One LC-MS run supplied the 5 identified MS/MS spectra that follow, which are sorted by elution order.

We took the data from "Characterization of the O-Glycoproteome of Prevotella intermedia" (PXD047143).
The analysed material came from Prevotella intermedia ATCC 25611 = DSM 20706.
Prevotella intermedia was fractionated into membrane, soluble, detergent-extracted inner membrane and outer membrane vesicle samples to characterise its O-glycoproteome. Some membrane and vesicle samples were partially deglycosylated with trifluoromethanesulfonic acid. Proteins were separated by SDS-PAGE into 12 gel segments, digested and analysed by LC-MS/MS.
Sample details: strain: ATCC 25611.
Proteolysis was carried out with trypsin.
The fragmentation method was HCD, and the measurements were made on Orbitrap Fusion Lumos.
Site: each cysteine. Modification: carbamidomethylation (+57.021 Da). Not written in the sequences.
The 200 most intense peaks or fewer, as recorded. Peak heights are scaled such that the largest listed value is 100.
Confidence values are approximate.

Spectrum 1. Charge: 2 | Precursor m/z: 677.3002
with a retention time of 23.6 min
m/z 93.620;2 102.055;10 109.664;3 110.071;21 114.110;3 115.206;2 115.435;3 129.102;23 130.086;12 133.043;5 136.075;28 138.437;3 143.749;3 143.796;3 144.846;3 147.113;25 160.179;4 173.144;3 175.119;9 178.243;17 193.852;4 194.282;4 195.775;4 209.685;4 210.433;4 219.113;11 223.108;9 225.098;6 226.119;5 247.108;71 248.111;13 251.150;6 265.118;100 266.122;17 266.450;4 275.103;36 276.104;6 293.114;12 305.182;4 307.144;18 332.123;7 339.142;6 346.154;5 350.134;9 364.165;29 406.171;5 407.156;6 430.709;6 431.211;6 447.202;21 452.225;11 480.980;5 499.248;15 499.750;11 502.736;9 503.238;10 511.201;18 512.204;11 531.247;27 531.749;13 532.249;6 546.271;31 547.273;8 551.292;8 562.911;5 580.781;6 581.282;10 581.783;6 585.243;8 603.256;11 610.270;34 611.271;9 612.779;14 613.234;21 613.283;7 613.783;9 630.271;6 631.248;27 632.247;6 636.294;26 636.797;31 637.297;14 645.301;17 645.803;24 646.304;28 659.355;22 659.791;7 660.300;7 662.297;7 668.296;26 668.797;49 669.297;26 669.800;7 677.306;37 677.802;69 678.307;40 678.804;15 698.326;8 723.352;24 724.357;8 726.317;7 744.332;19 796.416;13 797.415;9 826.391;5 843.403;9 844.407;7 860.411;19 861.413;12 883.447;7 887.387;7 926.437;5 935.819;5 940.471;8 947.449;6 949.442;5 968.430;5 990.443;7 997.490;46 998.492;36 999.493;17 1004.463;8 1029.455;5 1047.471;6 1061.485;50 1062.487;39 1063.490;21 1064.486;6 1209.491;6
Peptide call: (ac)-SYGGSHIVM(ox)GCK
Confidence: fairly high, 90%
Modified residues: acetylation on the N-terminus and oxidation on M9; Monoisotopic mass: 1352.5853 Da; Precursor error: +0.4 ppm; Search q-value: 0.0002; Stretches of unproven order: none
Ions assigned: 102.055 a1 | 110.071 immonium H | 129.102 y1-H2O | 130.086 y1-NH3 | 133.043 immonium C(cam) | 136.075 immonium Y | 147.113 y1 | 225.098 int. SH | 251.150 int. HI | 265.118 a2 | 266.122 a2 M+1 | 275.103 b2-H2O | 276.104 b2-H2O M+1 | 293.114 b2 | 307.144 y2 | 332.123 b3-H2O | 339.142 int. GGSH | 346.154 y3-H2O | 350.134 b3 | 364.165 y3 | 407.156 b4 | 430.709 y7++ | 431.211 y7++ M+1 | 447.202 y4-CH4SO | 499.248 y10-CH4SO++ | 499.750 y10-CH4SO++ M+1 | 502.736 y9++ | 503.238 y9++ M+1 | 511.201 y4 | 512.204 y4 M+1 | 531.247 y10++ | 531.749 y10++ M+1 | 532.249 y10++ M+2 | 546.271 y5-CH4SO | 547.273 y5-CH4SO M+1 | 580.781 y11-CH4SO++ | 603.256 a6 | 610.270 y5 | 611.271 y5 M+1 | 612.779 y11++ | 613.234 b6-H2O | 613.283 y11++ M+1 | 613.783 y11++ M+2 | 631.248 b6 | 632.247 b6 M+1 | 645.301 precursor-CH4SO++ | 645.803 precursor-CH4SO++ M+1 | 646.304 precursor-CH4SO++ M+2 | 659.355 y6-CH4SO | 668.296 precursor-H2O++ | 723.352 y6 | 724.357 y6 M+1 | 726.317 b7-H2O | 744.332 b7 | 796.416 y7-CH4SO | 797.415 y7-CH4SO M+1 | 843.403 b8 | 844.407 b8 M+1 | 860.411 y7 | 861.413 y7 M+1 | 883.447 y8-CH4SO | 926.437 b9-CH4SO | 940.471 y9-CH4SO | 947.449 y8 | 990.443 b9 | 997.490 y10-CH4SO | 998.492 y10-CH4SO M+1 | 999.493 y10-CH4SO M+2 | 1004.463 y9 | 1029.455 b10-H2O | 1061.485 y10 | 1062.487 y10 M+1 | 1063.490 y10 M+2 | 1064.486 y10 M+3

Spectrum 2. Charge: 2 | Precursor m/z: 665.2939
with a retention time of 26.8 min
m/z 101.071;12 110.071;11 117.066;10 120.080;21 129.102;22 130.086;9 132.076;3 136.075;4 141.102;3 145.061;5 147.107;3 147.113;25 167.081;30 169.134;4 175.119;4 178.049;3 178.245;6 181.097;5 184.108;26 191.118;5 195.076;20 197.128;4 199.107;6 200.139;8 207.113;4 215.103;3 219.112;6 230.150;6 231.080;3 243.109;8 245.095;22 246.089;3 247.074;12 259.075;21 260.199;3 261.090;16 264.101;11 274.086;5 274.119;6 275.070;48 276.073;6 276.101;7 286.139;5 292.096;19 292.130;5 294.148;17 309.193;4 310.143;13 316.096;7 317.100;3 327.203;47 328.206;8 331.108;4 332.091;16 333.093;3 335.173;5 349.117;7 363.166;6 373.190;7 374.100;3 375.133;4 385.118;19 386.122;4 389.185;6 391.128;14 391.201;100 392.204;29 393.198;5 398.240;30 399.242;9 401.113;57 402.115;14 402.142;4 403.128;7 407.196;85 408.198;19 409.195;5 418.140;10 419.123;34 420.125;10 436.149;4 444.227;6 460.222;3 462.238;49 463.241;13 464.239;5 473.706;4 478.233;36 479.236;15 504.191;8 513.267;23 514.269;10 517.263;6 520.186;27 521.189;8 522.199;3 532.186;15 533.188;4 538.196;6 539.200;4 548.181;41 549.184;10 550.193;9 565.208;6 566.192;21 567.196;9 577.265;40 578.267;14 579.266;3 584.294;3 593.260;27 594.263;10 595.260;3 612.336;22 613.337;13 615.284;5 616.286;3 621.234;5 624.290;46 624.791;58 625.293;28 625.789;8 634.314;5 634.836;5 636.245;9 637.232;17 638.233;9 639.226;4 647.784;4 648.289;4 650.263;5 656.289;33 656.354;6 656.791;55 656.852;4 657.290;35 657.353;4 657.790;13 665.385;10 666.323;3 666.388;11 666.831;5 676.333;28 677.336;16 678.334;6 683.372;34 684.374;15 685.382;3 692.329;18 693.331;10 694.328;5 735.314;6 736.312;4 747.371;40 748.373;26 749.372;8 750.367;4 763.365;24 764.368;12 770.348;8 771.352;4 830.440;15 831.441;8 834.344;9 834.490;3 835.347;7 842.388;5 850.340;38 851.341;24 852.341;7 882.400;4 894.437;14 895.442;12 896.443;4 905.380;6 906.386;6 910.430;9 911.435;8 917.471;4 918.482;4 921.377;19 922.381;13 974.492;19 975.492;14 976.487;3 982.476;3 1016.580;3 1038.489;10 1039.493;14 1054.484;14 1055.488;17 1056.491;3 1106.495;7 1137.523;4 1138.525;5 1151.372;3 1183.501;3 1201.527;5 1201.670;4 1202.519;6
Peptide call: QM(diox)GSFAVDAPM(ox)K
Confidence: fairly high, 90%
Modified residues: dioxidation on M2 and oxidation on M11; Monoisotopic mass: 1328.5741 Da; Precursor error: -0.6 ppm; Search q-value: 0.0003; Stretches of unproven order: none
Ions assigned: 101.071 a1 | 120.080 immonium F | 129.102 y1-H2O | 130.086 y1-NH3 | 147.113 y1 | 230.150 y2-CH4SO | 264.101 a2 | 274.086 b2-H2O | 274.119 int. GSF-H2O | 275.070 b2-NH3 | 276.073 b2-NH3 M+1 | 286.139 int. AVD | 292.096 b2 | 292.130 int. GSF | 294.148 y2 | 327.203 y3-CH4SO | 328.206 y3-CH4SO M+1 | 331.108 b3-H2O | 332.091 b3-NH3 | 333.093 b3-NH3 M+1 | 349.117 b3 | 363.166 int. GSFA | 373.190 y3-H2O | 391.201 y3 | 392.204 y3 M+1 | 398.240 y4-CH4SO | 399.242 y4-CH4SO M+1 | 418.140 b4-H2O | 419.123 b4-NH3 | 420.125 b4-NH3 M+1 | 436.149 b4 | 444.227 y4-H2O | 462.238 y4 | 463.241 y4 M+1 | 513.267 y5-CH4SO | 514.269 y5-CH4SO M+1 | 565.208 b5-H2O | 566.192 b5-NH3 | 567.196 b5-NH3 M+1 | 577.265 y5 | 578.267 y5 M+1 | 579.266 y5 M+2 | 612.336 y6-CH4SO | 613.337 y6-CH4SO M+1 | 636.245 b6-H2O | 637.232 b6-NH3 | 638.233 b6-NH3 M+1 | 656.289 precursor-H2O++ | 676.333 y6 | 677.336 y6 M+1 | 678.334 y6 M+2 | 683.372 y7-CH4SO | 684.374 y7-CH4SO M+1 | 685.382 y7-CH4SO M+2 | 735.314 b7-H2O | 736.312 b7-H2O M+1 | 747.371 y7 | 748.373 y7 M+1 | 749.372 y7 M+2 | 830.440 y8-CH4SO | 831.441 y8-CH4SO M+1 | 850.340 b8-H2O | 851.341 b8-H2O M+1 | 852.341 b8-H2O M+2 | 894.437 y8 | 895.442 y8 M+1 | 896.443 y8 M+2 | 917.471 y9-CH4SO | 918.482 y9-CH4SO M+1 | 921.377 b9-H2O | 922.381 b9-H2O M+1 | 974.492 y10-CH4SO | 975.492 y10-CH4SO M+1 | 976.487 y10-CH4SO M+2 | 1038.489 y10 | 1137.523 y11-CH4SO | 1138.525 y11-CH4SO M+1 | 1201.527 y11

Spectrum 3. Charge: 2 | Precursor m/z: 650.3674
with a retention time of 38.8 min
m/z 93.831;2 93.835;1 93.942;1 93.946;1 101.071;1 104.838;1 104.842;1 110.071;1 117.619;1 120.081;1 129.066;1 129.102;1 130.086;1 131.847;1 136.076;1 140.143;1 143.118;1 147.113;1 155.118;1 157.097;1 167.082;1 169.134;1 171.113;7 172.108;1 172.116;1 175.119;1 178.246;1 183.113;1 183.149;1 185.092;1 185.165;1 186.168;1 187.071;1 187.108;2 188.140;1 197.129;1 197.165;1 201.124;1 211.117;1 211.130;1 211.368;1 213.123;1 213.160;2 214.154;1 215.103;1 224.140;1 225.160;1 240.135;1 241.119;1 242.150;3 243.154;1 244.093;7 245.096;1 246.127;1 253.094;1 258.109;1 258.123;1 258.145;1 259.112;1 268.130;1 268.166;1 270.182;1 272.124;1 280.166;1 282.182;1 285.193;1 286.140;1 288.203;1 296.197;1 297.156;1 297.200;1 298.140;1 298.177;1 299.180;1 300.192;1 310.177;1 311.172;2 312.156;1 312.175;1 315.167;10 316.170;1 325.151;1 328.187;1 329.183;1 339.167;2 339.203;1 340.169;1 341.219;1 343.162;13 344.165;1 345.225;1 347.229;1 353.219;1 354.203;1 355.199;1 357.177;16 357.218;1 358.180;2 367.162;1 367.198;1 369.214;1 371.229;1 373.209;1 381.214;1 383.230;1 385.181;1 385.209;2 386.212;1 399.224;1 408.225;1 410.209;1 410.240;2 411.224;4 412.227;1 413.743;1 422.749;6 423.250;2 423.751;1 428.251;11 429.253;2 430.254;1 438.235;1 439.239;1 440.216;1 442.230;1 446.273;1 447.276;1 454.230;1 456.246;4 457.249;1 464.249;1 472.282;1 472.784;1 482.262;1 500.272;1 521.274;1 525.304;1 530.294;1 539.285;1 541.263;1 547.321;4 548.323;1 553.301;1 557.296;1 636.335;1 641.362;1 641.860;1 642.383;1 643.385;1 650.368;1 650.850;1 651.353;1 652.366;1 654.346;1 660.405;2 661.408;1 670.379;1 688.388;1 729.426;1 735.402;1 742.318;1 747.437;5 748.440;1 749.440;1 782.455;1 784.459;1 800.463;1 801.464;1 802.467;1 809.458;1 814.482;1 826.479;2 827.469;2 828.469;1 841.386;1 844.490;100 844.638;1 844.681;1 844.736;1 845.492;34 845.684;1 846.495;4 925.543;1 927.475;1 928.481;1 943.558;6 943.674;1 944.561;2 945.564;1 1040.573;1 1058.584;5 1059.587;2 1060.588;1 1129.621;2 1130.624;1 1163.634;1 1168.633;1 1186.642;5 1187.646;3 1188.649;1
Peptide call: IGADVPSITTGLR
Confidence: high, 99%
Modified residues: none; Monoisotopic mass: 1298.7194 Da; Precursor error: +0.6 ppm; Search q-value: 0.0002; Stretches of unproven order: none
Ions assigned: 101.071 int. GA-CO | 129.066 int. GA | 143.118 a2 | 157.097 int. PS-CO | 167.082 int. PS-H2O | 169.134 int. VP-CO | 171.113 b2 | 172.116 b2 M+1 | 175.119 y1 | 183.113 int. SI-H2O | 185.092 int. PS | 187.071 int. AD | 187.108 int. DV-CO | 197.129 int. VP | 201.124 int. SI | 214.154 a3 | 215.103 int. DV | 224.140 b3-H2O | 242.150 b3 | 243.154 b3 M+1 | 244.093 int. GAD | 245.096 int. GAD M+1 | 280.166 int. PSI-H2O | 286.140 int. ADV | 288.203 y2 | 298.177 int. PSI | 299.180 int. PSI M+1 | 312.156 int. DVP | 329.183 a4 | 339.167 b4-H2O | 340.169 b4-H2O M+1 | 343.162 int. GADV | 344.165 int. GADV M+1 | 345.225 y3 | 357.177 b4 | 358.180 b4 M+1 | 373.209 int. ITTG | 399.224 int. PSIT | 413.743 y8-H2O++ | 422.749 y8++ | 423.250 y8++ M+1 | 423.751 y8++ M+2 | 428.251 a5 | 429.253 a5 M+1 | 430.254 a5 M+2 | 438.235 b5-H2O | 439.239 b5-H2O M+1 | 446.273 y4 | 447.276 y4 M+1 | 456.246 b5 | 457.249 b5 M+1 | 472.282 y9++ | 472.784 y9++ M+1 | 500.272 int. PSITT | 525.304 a6 | 530.294 y5-NH3 | 547.321 y5 | 548.323 y5 M+1 | 553.301 b6 | 557.296 int. PSITTG | 641.362 precursor-H2O++ | 641.860 precursor-H2O++ M+1 | 650.368 precursor++ | 660.405 y6 | 661.408 y6 M+1 | 729.426 y7-H2O | 735.402 b8-H2O | 747.437 y7 | 748.440 y7 M+1 | 749.440 y7 M+2 | 826.479 y8-H2O | 827.469 y8-NH3 | 828.469 y8-NH3 M+1 | 844.490 y8 | 925.543 y9-H2O | 943.558 y9 | 944.561 y9 M+1 | 945.564 y9 M+2 | 1040.573 y10-H2O | 1058.584 y10 | 1059.587 y10 M+1 | 1060.588 y10 M+2 | 1129.621 y11 | 1130.624 y11 M+1 | 1168.633 y12-H2O | 1186.642 y12 | 1187.646 y12 M+1 | 1188.649 y12 M+2

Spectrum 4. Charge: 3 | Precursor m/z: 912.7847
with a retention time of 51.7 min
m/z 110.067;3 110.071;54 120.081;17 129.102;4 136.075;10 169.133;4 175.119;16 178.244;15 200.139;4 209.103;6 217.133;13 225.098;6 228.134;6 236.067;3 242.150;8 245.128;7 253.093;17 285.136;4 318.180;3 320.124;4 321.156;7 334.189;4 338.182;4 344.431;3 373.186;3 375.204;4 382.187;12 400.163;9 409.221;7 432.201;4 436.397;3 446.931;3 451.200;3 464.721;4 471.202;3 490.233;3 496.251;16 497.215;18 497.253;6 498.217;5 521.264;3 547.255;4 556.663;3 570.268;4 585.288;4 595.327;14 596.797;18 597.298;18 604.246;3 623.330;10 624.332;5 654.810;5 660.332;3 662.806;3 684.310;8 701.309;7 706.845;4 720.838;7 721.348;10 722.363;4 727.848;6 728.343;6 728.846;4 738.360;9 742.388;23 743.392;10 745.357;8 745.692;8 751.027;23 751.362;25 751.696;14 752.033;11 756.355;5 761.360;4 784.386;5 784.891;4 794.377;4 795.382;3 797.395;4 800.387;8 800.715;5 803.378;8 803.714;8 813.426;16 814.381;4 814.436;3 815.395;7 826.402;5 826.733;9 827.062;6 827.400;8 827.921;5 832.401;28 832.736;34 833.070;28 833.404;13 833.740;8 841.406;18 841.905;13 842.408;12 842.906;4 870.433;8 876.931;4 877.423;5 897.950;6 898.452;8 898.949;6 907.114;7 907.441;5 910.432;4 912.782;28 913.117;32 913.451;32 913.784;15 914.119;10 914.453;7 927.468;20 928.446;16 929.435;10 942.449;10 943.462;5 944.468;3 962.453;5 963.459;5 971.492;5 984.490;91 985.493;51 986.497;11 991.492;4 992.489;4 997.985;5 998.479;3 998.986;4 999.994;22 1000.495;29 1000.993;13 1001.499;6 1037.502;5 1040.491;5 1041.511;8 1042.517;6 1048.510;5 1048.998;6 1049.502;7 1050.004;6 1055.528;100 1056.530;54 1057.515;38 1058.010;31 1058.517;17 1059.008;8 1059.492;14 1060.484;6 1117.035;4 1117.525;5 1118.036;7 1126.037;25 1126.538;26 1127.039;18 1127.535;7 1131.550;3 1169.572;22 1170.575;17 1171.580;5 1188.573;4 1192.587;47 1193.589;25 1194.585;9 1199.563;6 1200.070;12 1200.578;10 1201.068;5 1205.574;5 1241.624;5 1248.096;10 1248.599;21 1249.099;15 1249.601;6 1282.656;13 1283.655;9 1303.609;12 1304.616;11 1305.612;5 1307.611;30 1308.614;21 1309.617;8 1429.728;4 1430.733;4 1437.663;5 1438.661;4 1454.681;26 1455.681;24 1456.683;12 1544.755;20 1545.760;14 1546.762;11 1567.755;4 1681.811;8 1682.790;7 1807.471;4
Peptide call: AGLPFHN(deam)GFLNIFDHAGNAFVSAYR
Confidence: high, 99%
Modified residues: deamidation on N7; Monoisotopic mass: 2735.3245 Da; Precursor error: +2.8 ppm; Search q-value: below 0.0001; Stretches of unproven order: A1-L3, F20-V21
Ions assigned: 110.071 immonium H | 120.081 immonium F | 136.075 immonium Y | 175.119 y1 | 200.139 int. LN-CO | 209.103 int. HA | 217.133 int. PF-CO | 225.098 int. HN(deam)-CO | 228.134 int. LN | 242.150 b3 | 245.128 int. PF | 253.093 int. HN(deam) | 285.136 int. FH | 318.180 int. GFL | 320.124 int. N(deam)GF | 321.156 y2-NH3 | 338.182 y2 | 375.204 int. FLN | 382.187 int. PFH | 400.163 int. FHN(deam) | 409.221 y3 | 471.202 int. FDHA | 490.233 int. NIFD | 496.251 y4 | 497.215 int. PFHN(deam) | 497.253 y4 M+1 | 498.217 int. PFHN(deam) M+1 | 585.288 b11++ | 596.797 y11++ | 597.298 y11++ M+1 | 623.330 b6 | 624.332 b6 M+1 | 701.309 int. PFHN(deam)GF | 727.848 y13++ | 728.343 y13++ M+1 | 728.846 y13++ M+2 | 738.360 b7 | 742.388 y6 | 743.392 y6 M+1 | 784.386 y14++ | 784.891 y14++ M+1 | 813.426 y7 | 814.436 y7 M+1 | 832.401 b15-H2O++ | 841.406 b15++ | 841.905 b15++ M+1 | 842.408 b15++ M+2 | 842.906 b15++ M+3 | 876.931 b16++ | 897.950 y16++ | 898.452 y16++ M+1 | 898.949 y16++ M+2 | 907.114 precursor-NH3+++ | 907.441 precursor-NH3+++ M+1 | 912.782 precursor+++ | 913.117 precursor+++ M+1 | 913.451 precursor+++ M+2 | 913.784 precursor+++ M+3 | 914.453 a9 | 927.468 y8 | 942.449 b9 | 962.453 b18++ | 971.492 y17++ | 984.490 y9 | 985.493 y9 M+1 | 986.497 y9 M+2 | 997.985 b19++ | 998.479 b19++ M+1 | 998.986 b19++ M+2 | 999.994 y18++ | 1000.495 y18++ M+1 | 1000.993 y18++ M+2 | 1001.499 y18++ M+3 | 1048.510 y19-H2O++ | 1048.998 y19-NH3++ | 1049.502 y19-NH3++ M+1 | 1050.004 y19-NH3++ M+2 | 1055.528 b10 | 1056.530 b10 M+1 | 1057.515 y19++ | 1058.010 y19++ M+1 | 1058.517 y19++ M+2 | 1117.035 y20-H2O++ | 1126.037 y20++ | 1126.538 y20++ M+1 | 1127.039 y20++ M+2 | 1127.535 y20++ M+3 | 1169.572 b11 | 1170.575 b11 M+1 | 1171.580 b11 M+2 | 1192.587 y11 | 1193.589 y11 M+1 | 1194.585 y11 M+2 | 1199.563 y21++ | 1200.070 y21++ M+1 | 1200.578 y21++ M+2 | 1248.096 y22++ | 1248.599 y22++ M+1 | 1249.099 y22++ M+2 | 1249.601 y22++ M+3 | 1282.656 b12 | 1283.655 b12 M+1 | 1307.611 y12 | 1308.614 y12 M+1 | 1309.617 y12 M+2 | 1429.728 b13 | 1430.733 b13 M+1 | 1437.663 y13-NH3 | 1438.661 y13-NH3 M+1 | 1454.681 y13 | 1455.681 y13 M+1 | 1456.683 y13 M+2 | 1544.755 b14 | 1545.760 b14 M+1 | 1546.762 b14 M+2 | 1567.755 y14 | 1681.811 b15

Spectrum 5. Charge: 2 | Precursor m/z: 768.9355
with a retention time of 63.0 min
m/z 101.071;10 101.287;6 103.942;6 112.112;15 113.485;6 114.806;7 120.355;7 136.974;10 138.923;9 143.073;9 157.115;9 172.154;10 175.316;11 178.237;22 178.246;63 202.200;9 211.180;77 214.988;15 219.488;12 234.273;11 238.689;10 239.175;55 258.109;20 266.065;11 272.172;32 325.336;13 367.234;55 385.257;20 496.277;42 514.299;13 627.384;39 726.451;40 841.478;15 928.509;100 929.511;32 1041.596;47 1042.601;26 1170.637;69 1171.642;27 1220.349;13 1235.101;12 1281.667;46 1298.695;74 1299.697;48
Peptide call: (+26)-VLQEISDVLEIPR
Confidence: fairly high, 85%
Other candidates: other (very low, 15%)
Modified residues: an acetaldehyde adduct on the N-terminus; Monoisotopic mass: 1535.8559 Da; Precursor error: +0.4 ppm; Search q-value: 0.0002; Stretches of unproven order: V1-L2, P12-R13
Ions assigned: 101.071 immonium Q | 211.180 a2 | 239.175 b2 | 258.109 int. QE | 272.172 y2 | 367.234 b3 | 385.257 y3 | 496.277 b4 | 514.299 y4 | 627.384 y5 | 726.451 y6 | 841.478 y7 | 928.509 y8 | 929.511 y8 M+1 | 1041.596 y9 | 1042.601 y9 M+1 | 1170.637 y10 | 1171.642 y10 M+1 | 1281.667 y11-NH3 | 1298.695 y11 | 1299.697 y11 M+1